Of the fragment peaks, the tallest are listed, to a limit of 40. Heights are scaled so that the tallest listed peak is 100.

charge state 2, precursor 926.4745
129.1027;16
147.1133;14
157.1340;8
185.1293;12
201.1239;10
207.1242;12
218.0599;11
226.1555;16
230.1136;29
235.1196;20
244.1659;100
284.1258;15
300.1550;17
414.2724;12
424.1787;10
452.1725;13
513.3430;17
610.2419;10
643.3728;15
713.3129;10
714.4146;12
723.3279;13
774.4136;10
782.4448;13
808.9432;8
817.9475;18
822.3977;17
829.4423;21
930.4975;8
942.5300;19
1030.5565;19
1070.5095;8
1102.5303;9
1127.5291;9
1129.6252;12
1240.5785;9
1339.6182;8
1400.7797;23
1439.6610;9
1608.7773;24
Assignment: GC[Carbamidomethyl]PHGTLVTFGPDVGLPK - confident
Formula: C83H130N22O24S
Monoisotopic mass: 1850.9349 Da
Explained intensity: 68%
Cleavages seen: 11 of 17
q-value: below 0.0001
Source protein: 2,3-bisphosphoglycerate-independent phosphoglycerate mutase (gpmI, A1B4Z9)
Organism: Paracoccus denitrificans
Order not fixed by the main ion series: G1-C2, P3-H4, G5-T6, T9-F10, P12-D13, G15-L16
Peaks accounted for: y(1)-H2O at 129.1027; y(1) at 147.1133; internal VT at 201.1239; internal PH-CO at 207.1242; b(2) at 218.0599; y(2)-H2O at 226.1555; internal PH at 235.1196; y(2) at 244.1659; y(4) at 414.2724; a(4) at 424.1787; b(4) at 452.1725; y(5) at 513.3430; b(6) at 610.2419; b(7) at 723.3279; y(8) at 782.4448; y(16)-H2O 2+ at 808.9432; y(16) 2+ at 817.9475; b(8) at 822.3977; y(10) at 1030.5565; b(10) at 1070.5095; b(11) at 1127.5291; y(11) at 1129.6252; b(13) at 1339.6182; y(14) at 1400.7797; b(16) at 1608.7773

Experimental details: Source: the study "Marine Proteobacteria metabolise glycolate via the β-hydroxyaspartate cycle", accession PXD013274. The biological source of the sample is Paracoccus denitrificans PD1222. Recorded for this sample: strain: PD1222; material: cells; time: mid-exponential phase; extract: SDS lysate, tryptic peptides (SP3). The proteins had been digested by trypsin. The spectra were recorded on Q Exactive.